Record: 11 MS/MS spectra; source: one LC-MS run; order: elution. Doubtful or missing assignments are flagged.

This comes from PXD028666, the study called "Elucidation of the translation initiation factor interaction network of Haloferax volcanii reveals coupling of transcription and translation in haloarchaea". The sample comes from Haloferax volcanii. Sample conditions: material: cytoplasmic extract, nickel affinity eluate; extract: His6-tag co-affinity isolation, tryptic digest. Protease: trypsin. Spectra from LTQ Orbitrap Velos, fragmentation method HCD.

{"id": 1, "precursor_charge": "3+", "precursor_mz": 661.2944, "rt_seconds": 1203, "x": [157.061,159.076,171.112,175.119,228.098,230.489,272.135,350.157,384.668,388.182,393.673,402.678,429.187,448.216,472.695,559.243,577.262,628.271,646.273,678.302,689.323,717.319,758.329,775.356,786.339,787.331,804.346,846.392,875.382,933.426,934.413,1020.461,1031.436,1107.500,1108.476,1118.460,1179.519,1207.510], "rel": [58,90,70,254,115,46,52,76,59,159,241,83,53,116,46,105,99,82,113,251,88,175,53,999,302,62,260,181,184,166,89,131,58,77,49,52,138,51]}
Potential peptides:
  RDEGTSASASSSAPTESADR, probability 99%
Monoisotopic mass: 1980.8621 Da | Mass error: -0.4 ppm | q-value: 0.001 | Measured neutral mass: 1980.861 Da | Residues the ladder does not order: R1-D2, E3-T5, S17-D19
Fragment assignments:
m/z 159.076: int(GT)
m/z 175.119: y1
m/z 272.135: b2
m/z 350.157: b7-H2O++
m/z 388.182: y7++
m/z 393.673: b8-H2O++
m/z 402.678: b8++
m/z 429.187: b9-H2O++
m/z 448.216: y4
m/z 559.243: b5
m/z 577.262: y5
m/z 628.271: b6-H2O
m/z 646.273: b6
m/z 678.302: y6
m/z 689.323: a7
m/z 717.319: b7
m/z 758.329: y7-NH3
m/z 775.356: y7
m/z 786.339: b8-H2O
m/z 787.331: b8-NH3
m/z 804.346: b8
m/z 846.392: y8
m/z 875.382: b9
m/z 933.426: y9
m/z 1020.461: y10
m/z 1031.436: b11-H2O
m/z 1107.500: y11
m/z 1118.460: b12-H2O
m/z 1179.519: a13
m/z 1207.510: b13

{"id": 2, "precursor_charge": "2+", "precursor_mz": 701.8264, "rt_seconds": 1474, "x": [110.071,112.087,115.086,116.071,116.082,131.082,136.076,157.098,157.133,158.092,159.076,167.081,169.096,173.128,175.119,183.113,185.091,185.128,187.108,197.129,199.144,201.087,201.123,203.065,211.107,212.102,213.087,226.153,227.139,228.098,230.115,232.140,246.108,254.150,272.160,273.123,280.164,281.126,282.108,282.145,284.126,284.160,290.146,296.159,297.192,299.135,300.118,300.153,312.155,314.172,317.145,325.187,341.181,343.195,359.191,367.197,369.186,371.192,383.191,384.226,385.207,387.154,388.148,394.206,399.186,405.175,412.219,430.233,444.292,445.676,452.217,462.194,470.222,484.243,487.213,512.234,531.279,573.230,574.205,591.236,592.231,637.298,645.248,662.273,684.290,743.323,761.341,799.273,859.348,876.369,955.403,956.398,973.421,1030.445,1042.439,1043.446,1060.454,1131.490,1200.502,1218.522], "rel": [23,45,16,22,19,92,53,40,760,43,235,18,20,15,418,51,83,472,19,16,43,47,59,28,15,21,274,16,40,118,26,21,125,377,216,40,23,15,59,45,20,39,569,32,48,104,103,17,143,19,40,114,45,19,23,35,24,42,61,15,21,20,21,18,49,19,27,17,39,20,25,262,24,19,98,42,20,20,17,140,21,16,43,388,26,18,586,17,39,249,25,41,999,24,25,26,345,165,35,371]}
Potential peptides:
  ALSASPDVAEGDDR, probability 99%
Monoisotopic mass: 1401.6372 Da | Mass error: +0.7 ppm | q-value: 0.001 | Measured neutral mass: 1401.638 Da | Residues the ladder does not order: A1-L2
Fragment assignments:
m/z 112.087: R-NH3 immonium
m/z 131.082: int(SA-CO)
m/z 157.098: int(SP-CO)
m/z 157.133: a2
m/z 158.092: y1-NH3
m/z 159.076: int(SA)
m/z 167.081: int(SP-H2O)
m/z 173.128: int(LS-CO)
m/z 175.119: y1
m/z 183.113: int(LS-H2O)
m/z 185.091: int(SP)
m/z 185.128: b2
m/z 201.087: int(AE)
m/z 201.123: int(LS)
m/z 213.087: int(PD)
m/z 228.098: int(SAS-H2O)
m/z 246.108: int(SAS)
m/z 254.150: b3-H2O
m/z 272.160: b3
m/z 273.123: y2-NH3
m/z 282.108: int(SPD-H2O)
m/z 282.145: int(VAE-H2O)
m/z 290.146: y2
m/z 300.118: int(SPD)
m/z 300.153: int(VAE)
m/z 312.155: int(PDV)
m/z 325.187: b4-H2O
m/z 343.195: b4
m/z 359.191: int(LSAS)
m/z 383.191: int(PDVA)
m/z 388.148: y3-NH3
m/z 399.186: int(SPDV)
m/z 405.175: y3
m/z 412.219: b5-H2O
m/z 430.233: b5
m/z 462.194: y4
m/z 487.213: y9++
m/z 512.234: int(PDVAE)
m/z 573.230: y5-H2O
m/z 574.205: y5-NH3
m/z 591.236: y5
m/z 645.248: y6-NH3
m/z 662.273: y6
m/z 761.341: y7
m/z 859.348: y8-NH3
m/z 876.369: y8
m/z 955.403: y9-H2O
m/z 956.398: y9-NH3
m/z 973.421: y9
m/z 1042.439: y10-H2O
m/z 1043.446: y10-H2O 13C
m/z 1060.454: y10
m/z 1131.490: y11
m/z 1200.502: y12-H2O
m/z 1218.522: y12

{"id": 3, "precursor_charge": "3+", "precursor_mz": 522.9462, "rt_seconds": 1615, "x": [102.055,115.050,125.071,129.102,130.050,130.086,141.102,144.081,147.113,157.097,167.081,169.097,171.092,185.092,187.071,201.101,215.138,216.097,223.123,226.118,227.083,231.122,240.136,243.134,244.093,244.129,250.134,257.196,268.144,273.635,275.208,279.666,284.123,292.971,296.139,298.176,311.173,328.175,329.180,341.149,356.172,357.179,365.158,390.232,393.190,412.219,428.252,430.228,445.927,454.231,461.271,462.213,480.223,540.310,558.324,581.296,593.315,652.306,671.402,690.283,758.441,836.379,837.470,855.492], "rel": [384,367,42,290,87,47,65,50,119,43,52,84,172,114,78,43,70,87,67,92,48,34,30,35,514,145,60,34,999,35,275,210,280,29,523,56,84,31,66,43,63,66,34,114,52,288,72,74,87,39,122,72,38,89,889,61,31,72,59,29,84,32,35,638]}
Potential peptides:
  EGELPWPSIPADKK, probability 98%
Monoisotopic mass: 1565.8090 Da | Mass error: +5.0 ppm | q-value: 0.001 | Measured neutral mass: 1565.817 Da | Residues the ladder does not order: E1-G2, E3-W6
Fragment assignments:
m/z 102.055: a1
m/z 129.102: y1-H2O
m/z 130.086: y1-NH3
m/z 147.113: y1
m/z 187.071: b2
m/z 257.196: y2-H2O
m/z 275.208: y2
m/z 279.666: y5++
m/z 284.123: int(PAD)
m/z 298.176: int(PSI)
m/z 390.232: y3
m/z 412.219: int(PADK)
m/z 428.252: y8++
m/z 461.271: y4
m/z 540.310: y5-H2O
m/z 558.324: y5
m/z 581.296: int(PSIPAD)
m/z 671.402: y6
m/z 758.441: y7
m/z 855.492: y8

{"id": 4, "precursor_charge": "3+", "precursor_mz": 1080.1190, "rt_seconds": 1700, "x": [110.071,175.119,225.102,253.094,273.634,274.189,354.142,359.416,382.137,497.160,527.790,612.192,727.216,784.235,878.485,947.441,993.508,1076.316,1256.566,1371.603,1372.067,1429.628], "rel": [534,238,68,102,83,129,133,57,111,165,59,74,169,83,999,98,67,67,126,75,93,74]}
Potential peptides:
  (ac)-SDHDDDGYEMPDREEFQHDPLGHAEVR, probability 90%
Monoisotopic mass: 3237.3330 Da | Mass error: +0.7 ppm | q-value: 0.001 | Measured neutral mass: 3237.335 Da | Residues the ladder does not order: S1-H3, Y8-H18, P20-E25
Fragment assignments:
m/z 110.071: H immonium
m/z 175.119: y1
m/z 253.094: int(DH)
m/z 274.189: y2
m/z 354.142: a3
m/z 382.137: b3
m/z 497.160: b4
m/z 612.192: b5
m/z 727.216: b6
m/z 784.235: b7
m/z 878.485: y8
m/z 993.508: y9
m/z 1256.566: y21++
m/z 1371.603: y23++

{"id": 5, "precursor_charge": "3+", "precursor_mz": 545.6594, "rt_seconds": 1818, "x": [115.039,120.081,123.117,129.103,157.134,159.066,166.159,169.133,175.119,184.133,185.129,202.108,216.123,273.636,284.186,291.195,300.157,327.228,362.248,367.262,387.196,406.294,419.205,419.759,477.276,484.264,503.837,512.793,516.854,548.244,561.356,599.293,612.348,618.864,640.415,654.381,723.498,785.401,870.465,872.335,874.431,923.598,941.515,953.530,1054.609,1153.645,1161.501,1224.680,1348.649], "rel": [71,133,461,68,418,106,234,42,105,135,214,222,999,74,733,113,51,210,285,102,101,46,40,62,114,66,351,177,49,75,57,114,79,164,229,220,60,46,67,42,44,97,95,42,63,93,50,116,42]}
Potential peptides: no peptide assigned
Measured neutral mass: 1633.956 Da

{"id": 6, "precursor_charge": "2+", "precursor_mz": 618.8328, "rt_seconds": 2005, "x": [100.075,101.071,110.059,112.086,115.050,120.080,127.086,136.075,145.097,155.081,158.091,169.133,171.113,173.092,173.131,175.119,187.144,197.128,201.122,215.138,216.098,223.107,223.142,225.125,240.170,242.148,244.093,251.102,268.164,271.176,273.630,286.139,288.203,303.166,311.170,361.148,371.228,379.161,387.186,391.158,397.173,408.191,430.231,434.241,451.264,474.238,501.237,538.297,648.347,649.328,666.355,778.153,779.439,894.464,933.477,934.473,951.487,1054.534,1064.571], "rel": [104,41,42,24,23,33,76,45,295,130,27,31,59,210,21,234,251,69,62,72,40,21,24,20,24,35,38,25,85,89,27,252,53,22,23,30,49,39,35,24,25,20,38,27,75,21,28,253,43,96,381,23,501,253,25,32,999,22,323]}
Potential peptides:
  ATLESIAFQTR, probability 35%
Measured neutral mass: 1235.651 Da
Fragment assignments:
m/z 101.071: Q immonium
m/z 112.086: R-NH3 immonium
m/z 120.080: F immonium
m/z 145.097: a2
m/z 155.081: b2-H2O
m/z 158.091: y1-NH3
m/z 173.092: b2
m/z 175.119: y1
m/z 268.164: b3-H2O
m/z 933.477: y8-H2O
m/z 934.473: y8-NH3
m/z 951.487: y8
m/z 1064.571: y9

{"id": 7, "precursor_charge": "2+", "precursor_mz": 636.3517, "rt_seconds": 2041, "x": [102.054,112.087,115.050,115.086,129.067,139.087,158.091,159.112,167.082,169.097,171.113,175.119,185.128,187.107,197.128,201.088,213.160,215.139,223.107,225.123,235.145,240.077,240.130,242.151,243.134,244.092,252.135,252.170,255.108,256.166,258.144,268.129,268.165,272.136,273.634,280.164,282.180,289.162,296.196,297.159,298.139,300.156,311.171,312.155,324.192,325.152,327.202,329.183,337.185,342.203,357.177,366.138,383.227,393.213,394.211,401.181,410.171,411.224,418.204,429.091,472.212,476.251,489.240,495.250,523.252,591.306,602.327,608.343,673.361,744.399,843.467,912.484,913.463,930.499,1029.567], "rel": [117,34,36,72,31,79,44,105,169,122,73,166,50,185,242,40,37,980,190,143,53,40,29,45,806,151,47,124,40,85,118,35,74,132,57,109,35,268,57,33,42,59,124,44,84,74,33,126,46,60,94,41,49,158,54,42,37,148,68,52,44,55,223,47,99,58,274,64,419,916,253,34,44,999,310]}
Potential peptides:
  ELVSVAALAENR, probability 99%
Monoisotopic mass: 1270.6881 Da | Mass error: +0.6 ppm | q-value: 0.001 | Measured neutral mass: 1270.689 Da | Residues the ladder does not order: E1-L2
Fragment assignments:
m/z 102.054: a1
m/z 112.087: R-NH3 immonium
m/z 158.091: y1-NH3
m/z 159.112: int(VS-CO)
m/z 169.097: int(VS-H2O)
m/z 171.113: int(VA)
m/z 175.119: y1
m/z 185.128: int(AL)
m/z 187.107: int(VS)
m/z 201.088: int(AE)
m/z 213.160: int(LV)
m/z 215.139: a2
m/z 225.123: b2-H2O
m/z 242.151: int(VAA)
m/z 243.134: b2
m/z 244.092: int(EN)
m/z 256.166: int(AAL)
m/z 258.144: int(SVA)
m/z 272.136: y2-NH3
m/z 289.162: y2
m/z 324.192: b3-H2O
m/z 327.202: int(AALA)
m/z 329.183: int(SVAA)
m/z 337.185: y6++
m/z 342.203: b3
m/z 401.181: y3-NH3
m/z 411.224: b4-H2O
m/z 418.204: y3
m/z 472.212: y4-NH3
m/z 489.240: y4
m/z 602.327: y5
m/z 673.361: y6
m/z 744.399: y7
m/z 843.467: y8
m/z 912.484: y9-H2O
m/z 930.499: y9
m/z 1029.567: y10

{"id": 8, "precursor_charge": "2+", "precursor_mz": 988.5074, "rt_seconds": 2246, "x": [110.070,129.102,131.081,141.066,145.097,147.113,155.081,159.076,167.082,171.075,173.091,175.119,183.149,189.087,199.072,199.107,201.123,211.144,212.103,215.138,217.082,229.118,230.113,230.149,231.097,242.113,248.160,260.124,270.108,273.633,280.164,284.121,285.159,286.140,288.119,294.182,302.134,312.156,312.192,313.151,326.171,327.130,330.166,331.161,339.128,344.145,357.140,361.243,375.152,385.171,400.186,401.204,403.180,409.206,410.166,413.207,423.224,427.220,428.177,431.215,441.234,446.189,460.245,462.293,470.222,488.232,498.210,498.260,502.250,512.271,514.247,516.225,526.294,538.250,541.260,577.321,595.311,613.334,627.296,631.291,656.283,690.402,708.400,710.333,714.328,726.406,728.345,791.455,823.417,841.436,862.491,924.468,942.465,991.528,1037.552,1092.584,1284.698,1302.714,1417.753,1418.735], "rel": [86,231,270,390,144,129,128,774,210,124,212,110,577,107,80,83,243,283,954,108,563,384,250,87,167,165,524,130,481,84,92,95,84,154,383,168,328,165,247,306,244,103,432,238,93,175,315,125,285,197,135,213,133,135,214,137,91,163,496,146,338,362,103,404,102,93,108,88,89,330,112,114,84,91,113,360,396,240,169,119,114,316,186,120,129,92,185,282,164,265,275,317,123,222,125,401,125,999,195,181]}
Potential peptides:
  ASATDLDPITEATLDTITK, probability 99%
Monoisotopic mass: 1974.9997 Da | Mass error: +0.3 ppm | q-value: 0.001 | Measured neutral mass: 1975.000 Da | Residues the ladder does not order: A1-S2, P8-I9
Fragment assignments:
m/z 129.102: y1-H2O
m/z 131.081: a2
m/z 141.066: b2-H2O
m/z 147.113: y1
m/z 159.076: b2
m/z 212.103: b3-H2O
m/z 230.113: b3
m/z 230.149: y2-H2O
m/z 242.113: int(SAT-H2O)
m/z 248.160: y2
m/z 260.124: int(SAT)
m/z 270.108: int(ATD-H2O)
m/z 288.119: int(ATD)
m/z 294.182: int(PIT-H2O)
m/z 302.134: int(TEA)
m/z 312.156: int(TDL-H2O)
m/z 312.192: int(PIT)
m/z 313.151: b4-H2O
m/z 326.171: int(LDP)
m/z 330.166: int(TDL)
m/z 331.161: b4
m/z 344.145: int(DLD)
m/z 361.243: y3
m/z 375.152: int(SATD)
m/z 401.204: int(ATDL)
m/z 403.180: int(TEAT)
m/z 427.220: int(DPIT)
m/z 428.177: b5-H2O
m/z 431.215: int(TLDT)
m/z 441.234: int(PITE)
m/z 446.189: b5
m/z 462.293: y4
m/z 512.271: int(PITEA)
m/z 541.260: b6-H2O
m/z 577.321: y5
m/z 656.283: b7-H2O
m/z 690.402: y6
m/z 791.455: y7
m/z 823.417: y15++
m/z 862.491: y8
m/z 991.528: y9
m/z 1092.584: y10
m/z 1284.698: y12-H2O
m/z 1302.714: y12
m/z 1417.753: y13

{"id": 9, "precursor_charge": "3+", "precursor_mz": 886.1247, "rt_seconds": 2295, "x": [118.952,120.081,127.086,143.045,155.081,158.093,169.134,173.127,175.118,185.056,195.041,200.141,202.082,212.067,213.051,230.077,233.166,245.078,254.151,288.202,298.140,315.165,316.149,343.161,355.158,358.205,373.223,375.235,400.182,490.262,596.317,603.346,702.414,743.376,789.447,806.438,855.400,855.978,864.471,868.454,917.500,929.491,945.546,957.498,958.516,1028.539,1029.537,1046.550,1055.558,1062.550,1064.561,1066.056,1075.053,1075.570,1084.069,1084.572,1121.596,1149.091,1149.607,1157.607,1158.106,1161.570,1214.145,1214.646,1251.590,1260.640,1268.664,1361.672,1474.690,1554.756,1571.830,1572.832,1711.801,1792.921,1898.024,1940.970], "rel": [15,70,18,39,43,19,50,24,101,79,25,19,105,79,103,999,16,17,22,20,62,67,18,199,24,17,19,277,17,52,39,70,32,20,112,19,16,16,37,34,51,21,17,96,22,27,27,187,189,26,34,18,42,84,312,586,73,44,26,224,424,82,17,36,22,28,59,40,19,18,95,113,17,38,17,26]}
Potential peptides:
  DNLFGPVGERPITVDEQSVLDSIR, probability 99%
Monoisotopic mass: 2655.3504 Da | Mass error: +0.7 ppm | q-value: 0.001 | Measured neutral mass: 2655.352 Da | Residues the ladder does not order: D1-N2, F4-G5, P6-V7, G8-E9, P11-T13
Fragment assignments:
m/z 120.081: F immonium
m/z 127.086: int(GP-CO)
m/z 155.081: int(GP)
m/z 158.093: y1-NH3
m/z 175.118: y1
m/z 202.082: a2
m/z 212.067: b2-H2O
m/z 213.051: b2-NH3
m/z 230.077: b2
m/z 245.078: int(DE)
m/z 254.151: int(GPV)
m/z 288.202: y2
m/z 298.140: int(TVD-H2O)
m/z 315.165: a3
m/z 316.149: int(TVD)
m/z 343.161: b3
m/z 358.205: y3-NH3
m/z 375.235: y3
m/z 490.262: y4
m/z 603.346: y5
m/z 702.414: y6
m/z 743.376: b7
m/z 789.447: y7
m/z 864.471: y15++
m/z 917.500: y8
m/z 957.498: y17++
m/z 1028.539: y9-H2O
m/z 1029.537: y9-H2O 13C
m/z 1046.550: y9
m/z 1055.558: y19++
m/z 1075.053: b20-H2O++
m/z 1149.091: y21-NH3++
m/z 1157.607: y21++
m/z 1158.106: y21++ 13C
m/z 1161.570: y10
m/z 1214.145: y22++
m/z 1214.646: y22++ 13C
m/z 1260.640: y11
m/z 1571.830: y14
m/z 1572.832: y14 13C

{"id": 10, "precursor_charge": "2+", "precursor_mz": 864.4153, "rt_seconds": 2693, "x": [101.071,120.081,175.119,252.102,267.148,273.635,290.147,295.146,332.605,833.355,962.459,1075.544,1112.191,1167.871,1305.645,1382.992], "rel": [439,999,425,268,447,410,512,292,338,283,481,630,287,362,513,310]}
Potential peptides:
  FFQTELGTSAQIDDR, probability 90%
Monoisotopic mass: 1726.8162 Da | Mass error: -0.1 ppm | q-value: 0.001 | Measured neutral mass: 1726.816 Da | Residues the ladder does not order: T4-E5, G7-D13
Fragment assignments:
m/z 101.071: Q immonium
m/z 120.081: F immonium
m/z 175.119: y1
m/z 267.148: a2
m/z 290.147: y2
m/z 295.146: b2
m/z 962.459: y9
m/z 1075.544: y10
m/z 1305.645: y12

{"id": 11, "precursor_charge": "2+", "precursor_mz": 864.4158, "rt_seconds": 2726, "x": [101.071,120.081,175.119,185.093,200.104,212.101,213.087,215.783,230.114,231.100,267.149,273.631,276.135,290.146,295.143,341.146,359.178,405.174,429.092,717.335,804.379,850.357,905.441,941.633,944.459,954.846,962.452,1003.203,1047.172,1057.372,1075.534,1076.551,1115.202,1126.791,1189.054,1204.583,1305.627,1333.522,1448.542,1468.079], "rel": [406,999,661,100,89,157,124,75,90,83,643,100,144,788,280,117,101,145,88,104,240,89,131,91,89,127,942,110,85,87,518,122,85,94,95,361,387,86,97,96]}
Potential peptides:
  FFQTELGTSAQIDDR, probability 99%
Monoisotopic mass: 1726.8162 Da | Mass error: +0.5 ppm | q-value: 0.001 | Measured neutral mass: 1726.817 Da | Residues the ladder does not order: S9-I12
Fragment assignments:
m/z 101.071: Q immonium
m/z 120.081: F immonium
m/z 175.119: y1
m/z 200.104: int(AQ)
m/z 212.101: int(QT-H2O)
m/z 230.114: int(QT)
m/z 267.149: a2
m/z 276.135: int(FQ)
m/z 290.146: y2
m/z 295.143: b2
m/z 405.174: y3
m/z 717.335: y13++
m/z 804.379: y7
m/z 905.441: y8
m/z 944.459: y9-H2O
m/z 962.452: y9
m/z 1075.534: y10
m/z 1204.583: y11
m/z 1305.627: y12